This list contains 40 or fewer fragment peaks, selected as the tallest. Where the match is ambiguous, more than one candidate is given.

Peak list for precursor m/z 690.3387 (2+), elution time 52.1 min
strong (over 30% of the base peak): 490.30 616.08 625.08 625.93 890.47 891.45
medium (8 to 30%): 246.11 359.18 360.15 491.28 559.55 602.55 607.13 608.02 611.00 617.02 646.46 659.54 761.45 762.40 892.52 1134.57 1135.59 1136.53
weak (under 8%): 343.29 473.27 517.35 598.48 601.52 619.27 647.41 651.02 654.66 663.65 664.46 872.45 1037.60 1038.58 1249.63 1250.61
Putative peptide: KTISSEDEPFNL [99%]
Modified residues: none
Matched intensity: 60%
Backbone bonds with an ion: 7 of 11
Measured neutral mass: 1378.663 Da
Cleavage: one end was not made by the enzyme
Residues whose order the peaks leave open: K1-I3, P9-F10
Labelled peaks: y2+ = 246.11, y4+ = 490.30, y5+ = 619.27, y9+ = 1037.60, b3+ = 343.29, b5+ = 517.35, b6+ = 646.46, b7+ = 761.45, b8+ = 890.47, b10+ = 1134.57, b11++ = 625.08, y4-NH3+ = 473.27, b8-H2O+ = 872.45, y4+ iso1 = 491.28, b6+ iso1 = 647.41, b7+ iso1 = 762.40, b8+ iso1 = 891.45

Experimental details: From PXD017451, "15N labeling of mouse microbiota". The sample: organism: Mus musculus gut microbiota; material: stool; treatment: 15N-labelled diet; mixture: labelled sample plus unlabelled day 0 reference. enzyme=trypsin. Spectra from LTQ Orbitrap Elite, fragmentation method CID. Fragment tolerance: 0.5 m/z.